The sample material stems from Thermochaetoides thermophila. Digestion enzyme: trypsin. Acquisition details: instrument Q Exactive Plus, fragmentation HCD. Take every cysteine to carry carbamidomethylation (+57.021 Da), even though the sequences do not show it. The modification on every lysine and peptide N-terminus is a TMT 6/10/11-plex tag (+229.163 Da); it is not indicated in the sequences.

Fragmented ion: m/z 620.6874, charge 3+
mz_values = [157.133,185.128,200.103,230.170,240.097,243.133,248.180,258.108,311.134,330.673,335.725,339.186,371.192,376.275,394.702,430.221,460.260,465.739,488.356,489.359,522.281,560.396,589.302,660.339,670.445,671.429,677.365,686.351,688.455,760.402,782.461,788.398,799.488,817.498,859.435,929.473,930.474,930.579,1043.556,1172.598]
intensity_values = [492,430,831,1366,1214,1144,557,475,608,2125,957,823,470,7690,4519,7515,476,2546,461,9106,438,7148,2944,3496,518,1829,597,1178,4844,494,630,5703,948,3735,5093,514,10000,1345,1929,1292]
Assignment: TEEAQAALEQALK
Probability: 99%
Mass error: -0.1 ppm; Matched intensity: 76%; Bonds covered: 11 of 12; Precursor neutral mass: 1859.040 Da
Peak annotations: 157.13 [internal-AL-CO] | 185.13 [internal-AL] | 200.10 [internal-AQ] | 230.17 [whole tag] | 240.10 [internal-EQ-H2O] | 243.13 [internal-LE] | 258.11 [internal-EQ] | 371.19 [internal-LEQ] | 376.28 [y1] | 460.26 [b2] | 489.36 [y2] | 560.40 [y3] | 589.30 [b3] | 660.34 [b4] | 670.45 [y4-H2O] | 671.43 [y4-NH3] | 688.46 [y4] | 760.40 [a5] | 788.40 [b5] | 799.49 [y5-H2O] | 817.50 [y5] | 859.44 [b6] | 930.47 [b7] | 930.58 [y6] | 1043.56 [b8] | 1172.60 [b9]